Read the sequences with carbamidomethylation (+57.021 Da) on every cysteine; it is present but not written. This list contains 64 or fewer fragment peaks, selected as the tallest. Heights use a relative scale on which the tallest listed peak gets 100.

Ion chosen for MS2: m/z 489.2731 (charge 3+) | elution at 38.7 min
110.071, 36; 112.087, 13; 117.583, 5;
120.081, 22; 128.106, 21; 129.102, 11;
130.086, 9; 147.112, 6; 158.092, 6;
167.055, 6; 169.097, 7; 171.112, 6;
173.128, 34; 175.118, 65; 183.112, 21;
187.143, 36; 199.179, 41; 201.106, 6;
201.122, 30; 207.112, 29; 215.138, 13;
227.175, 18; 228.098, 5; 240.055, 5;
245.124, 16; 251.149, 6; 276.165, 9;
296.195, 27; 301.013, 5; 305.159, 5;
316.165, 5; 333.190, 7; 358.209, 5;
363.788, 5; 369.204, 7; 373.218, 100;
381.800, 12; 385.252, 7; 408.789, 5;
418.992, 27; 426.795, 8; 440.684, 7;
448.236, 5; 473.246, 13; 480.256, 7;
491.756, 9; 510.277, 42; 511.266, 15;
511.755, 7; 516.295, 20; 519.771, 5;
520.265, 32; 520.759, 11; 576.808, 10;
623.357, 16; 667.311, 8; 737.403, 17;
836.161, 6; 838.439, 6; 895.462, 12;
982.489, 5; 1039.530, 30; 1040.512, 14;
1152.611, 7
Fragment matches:
175.12  y(1)
276.17  y(2)
373.22  y(3)
510.28  y(4)
623.36  y(5)
737.40  y(6)
369.20  y(6)++
838.44  y(7)
895.46  y(8)
448.24  y(8)++
982.49  y(9)
491.76  y(9)++
1039.53  y(10)
520.27  y(10)++
1152.61  y(11)
576.81  y(11)++
201.12  b(2)
158.09  y(1)-NH3
511.27  y(10)-H2O++
511.76  y(10)-NH3++
183.11  b(2)-H2O
296.20  b(3)-H2O
173.13  a(2)
171.11  internal LG
187.14  internal TI-CO
199.18  internal IL-CO
215.14  internal TI
227.18  internal IL
251.15  internal LH
110.07  immonium H
112.09  immonium R-NH3
Leading candidate: VTILGSGTNLHPTR, probability 99%
Theoretical neutral mass: 1464.8049 Da; Error: -5.0 ppm; Backbone bonds with an ion: 12 of 13; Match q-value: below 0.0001; Protein match: Putative Ribonuclease Z (NITMOv2_0470, A0A0K2G7H4); Location: 4-17; Protein's organism: Nitrospira moscoviensis; Order not fixed by the main ion series: V1-T2

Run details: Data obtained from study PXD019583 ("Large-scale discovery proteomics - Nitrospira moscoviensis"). Material from Nitrospira moscoviensis was analysed. The sample: run type: fraction series; strain: M-1; genome: NZ_CP011801.1; material: cells; medium: NOB mineral salts medium with nitrite; setting: membrane bioreactor, steady state; extract: soluble protein fraction, high pH reversed-phase fractionated; fraction: high pH fraction 6. The protease used was trypsin. Measurements were performed with Q Exactive as the instrument.